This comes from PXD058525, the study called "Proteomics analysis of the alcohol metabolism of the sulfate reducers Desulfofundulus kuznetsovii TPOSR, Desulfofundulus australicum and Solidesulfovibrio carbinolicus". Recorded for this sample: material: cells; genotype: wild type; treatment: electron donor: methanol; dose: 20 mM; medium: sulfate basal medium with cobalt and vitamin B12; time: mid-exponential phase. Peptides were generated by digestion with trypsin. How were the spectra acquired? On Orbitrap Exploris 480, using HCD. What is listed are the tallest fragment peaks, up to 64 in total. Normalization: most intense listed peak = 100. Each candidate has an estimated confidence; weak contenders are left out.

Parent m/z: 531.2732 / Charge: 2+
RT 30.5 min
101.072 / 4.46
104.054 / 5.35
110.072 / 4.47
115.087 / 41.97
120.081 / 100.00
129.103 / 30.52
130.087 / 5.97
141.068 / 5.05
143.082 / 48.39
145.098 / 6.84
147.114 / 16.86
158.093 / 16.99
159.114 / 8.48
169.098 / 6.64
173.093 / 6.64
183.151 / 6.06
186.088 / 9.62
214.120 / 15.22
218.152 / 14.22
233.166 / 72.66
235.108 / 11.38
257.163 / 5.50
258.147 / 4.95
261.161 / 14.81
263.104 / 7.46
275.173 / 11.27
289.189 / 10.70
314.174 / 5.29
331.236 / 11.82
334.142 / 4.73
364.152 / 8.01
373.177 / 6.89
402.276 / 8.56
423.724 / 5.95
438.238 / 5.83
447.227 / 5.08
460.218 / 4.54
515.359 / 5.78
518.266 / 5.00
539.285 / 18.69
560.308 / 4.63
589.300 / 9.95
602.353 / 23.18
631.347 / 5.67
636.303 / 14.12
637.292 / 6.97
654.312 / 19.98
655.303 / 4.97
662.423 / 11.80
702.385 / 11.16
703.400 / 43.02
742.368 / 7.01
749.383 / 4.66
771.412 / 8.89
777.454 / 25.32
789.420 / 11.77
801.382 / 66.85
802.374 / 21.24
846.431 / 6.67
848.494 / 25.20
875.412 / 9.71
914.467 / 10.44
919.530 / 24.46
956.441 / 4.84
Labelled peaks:
y1 +K	147.114
y2 +Q	275.173
y3 +Y	438.238
y4 +T	539.285
y5 +D	654.312
y6 +F	801.382
y7 +L	914.467
b2 +FL	261.161
y1-H2O	129.103
y1-NH3	130.087
y2-H2O	257.163
y2-NH3	258.147
y5-H2O	636.303
y5-NH3	637.292
a2	233.166
internal FDT	364.152
immonium Q	101.072
immonium F	120.081
Peptide matches: {"FLFDTYQK": "secure, 99%"}
Elemental formula: C52H72N10O14
Theoretical neutral mass: 1060.5229 Da
Backbone bonds with an ion: 7 of 7
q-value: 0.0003
Probable co-eluting peptide: AAAADFLLAAK (2+, m/z 531.31): b2 143.082, b3 214.120, y2 218.152, y3 289.189, y4 402.276, y5 515.359, y6 662.423, y7 777.454, y8 848.494, y9 919.530